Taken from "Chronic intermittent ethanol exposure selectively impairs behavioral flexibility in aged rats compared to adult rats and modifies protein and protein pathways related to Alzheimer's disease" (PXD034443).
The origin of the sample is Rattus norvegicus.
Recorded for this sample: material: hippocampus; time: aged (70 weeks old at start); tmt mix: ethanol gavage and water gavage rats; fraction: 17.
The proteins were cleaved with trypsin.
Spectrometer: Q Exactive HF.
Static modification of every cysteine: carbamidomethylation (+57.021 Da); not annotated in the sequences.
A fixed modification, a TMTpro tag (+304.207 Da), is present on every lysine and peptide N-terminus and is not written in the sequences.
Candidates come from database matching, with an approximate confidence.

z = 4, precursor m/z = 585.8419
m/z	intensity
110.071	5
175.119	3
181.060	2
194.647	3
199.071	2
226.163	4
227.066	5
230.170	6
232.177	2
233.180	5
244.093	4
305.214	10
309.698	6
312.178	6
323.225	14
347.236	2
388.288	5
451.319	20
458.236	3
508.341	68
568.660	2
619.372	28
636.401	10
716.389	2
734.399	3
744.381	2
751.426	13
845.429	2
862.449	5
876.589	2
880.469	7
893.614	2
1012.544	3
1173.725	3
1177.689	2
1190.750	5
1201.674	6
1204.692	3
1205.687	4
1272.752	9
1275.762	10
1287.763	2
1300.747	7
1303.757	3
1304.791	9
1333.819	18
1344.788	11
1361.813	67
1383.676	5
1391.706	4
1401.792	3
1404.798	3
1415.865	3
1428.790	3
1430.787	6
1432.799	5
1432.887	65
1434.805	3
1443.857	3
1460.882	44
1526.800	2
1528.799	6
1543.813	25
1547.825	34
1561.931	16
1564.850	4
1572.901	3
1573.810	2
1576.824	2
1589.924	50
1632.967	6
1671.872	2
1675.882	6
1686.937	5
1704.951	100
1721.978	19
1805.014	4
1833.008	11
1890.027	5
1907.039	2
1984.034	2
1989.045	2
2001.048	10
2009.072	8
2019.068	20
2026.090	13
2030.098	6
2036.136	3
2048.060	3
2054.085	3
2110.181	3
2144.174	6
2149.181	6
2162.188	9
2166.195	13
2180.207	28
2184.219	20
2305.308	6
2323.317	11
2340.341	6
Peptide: KRPAENGVEDQGK
Estimated probability: 0.98
Runners-up: none
Modified residues: only the fixed ones
Chemical formula: C82[13C]21H173N23[15N]6O31
Explained intensity: 57%
Backbone bonds with an ion: 9 of 12
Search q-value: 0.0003
Ions assigned: b10 at 1704.951 | y2 at 508.341 | b7 at 1361.813 | a8 at 1432.887 | b9 at 1589.924 | b8 at 1460.882 | y3-NH3 at 619.372 | y1 at 451.319 | a7 at 1333.819 | a9 at 1561.931 | y4 at 751.426 | b7-NH3 at 1344.788 | b11 at 1833.008 | y3 at 636.401 | tag ion at 305.214 | b6 at 1304.791 | y5 at 880.469 | precursor at 2340.341 | b10-H2O at 1686.937 | b5 at 1190.750 | b12 at 1890.027 | y1 2+ at 226.163 | a11 at 1805.014 | internal EN at 244.093 | b8-NH3 at 1443.857 | y4-NH3 at 734.399 | b9-NH3 at 1572.901 | b5-NH3 at 1173.725 | b2 at 893.614 | b2-NH3 at 876.589 | b6-NH3 at 1287.763